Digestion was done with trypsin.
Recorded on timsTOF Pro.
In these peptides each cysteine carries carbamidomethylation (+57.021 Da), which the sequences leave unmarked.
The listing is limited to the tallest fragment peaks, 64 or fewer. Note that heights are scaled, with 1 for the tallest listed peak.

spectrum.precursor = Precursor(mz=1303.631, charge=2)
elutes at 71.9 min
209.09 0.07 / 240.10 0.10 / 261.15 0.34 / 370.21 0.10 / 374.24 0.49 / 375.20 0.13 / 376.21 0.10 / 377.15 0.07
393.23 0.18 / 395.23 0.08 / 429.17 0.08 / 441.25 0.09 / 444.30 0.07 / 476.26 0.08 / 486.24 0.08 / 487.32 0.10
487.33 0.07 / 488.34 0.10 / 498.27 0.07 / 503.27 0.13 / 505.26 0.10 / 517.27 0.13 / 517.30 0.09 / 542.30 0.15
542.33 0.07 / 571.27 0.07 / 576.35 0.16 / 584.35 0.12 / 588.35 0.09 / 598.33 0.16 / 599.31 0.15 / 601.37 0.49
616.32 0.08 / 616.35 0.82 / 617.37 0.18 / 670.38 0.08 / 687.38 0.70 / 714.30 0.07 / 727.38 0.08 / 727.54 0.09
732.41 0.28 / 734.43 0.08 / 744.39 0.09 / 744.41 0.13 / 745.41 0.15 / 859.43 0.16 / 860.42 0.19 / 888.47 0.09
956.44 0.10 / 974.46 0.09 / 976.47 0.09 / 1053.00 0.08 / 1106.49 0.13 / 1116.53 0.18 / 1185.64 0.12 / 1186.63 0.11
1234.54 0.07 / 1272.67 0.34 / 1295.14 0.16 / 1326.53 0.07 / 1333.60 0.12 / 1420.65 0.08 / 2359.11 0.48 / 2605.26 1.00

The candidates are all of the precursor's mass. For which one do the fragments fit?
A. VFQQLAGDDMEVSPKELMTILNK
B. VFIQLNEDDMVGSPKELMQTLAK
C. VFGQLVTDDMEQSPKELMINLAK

It is A, VFQQLAGDDMEVSPKELMTILNK.

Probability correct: 90%
Peak labels: 261.15 y2; 370.21 QQL internal; 374.24 y3; 375.20 b3; 441.25 QQLA internal; 486.24 b4-NH3; 487.32 y4; 503.27 b4; 588.35 a5; 598.33 b5-H2O; 599.31 b5-NH3; 616.35 b5; 687.38 b6; 727.38 b7-NH3; 744.41 b7; 859.43 b8; 956.44 b9-H2O; 974.46 b9; 1234.54 b11; 1295.14 p-NH3(2+); 1333.60 b12; 1420.65 b13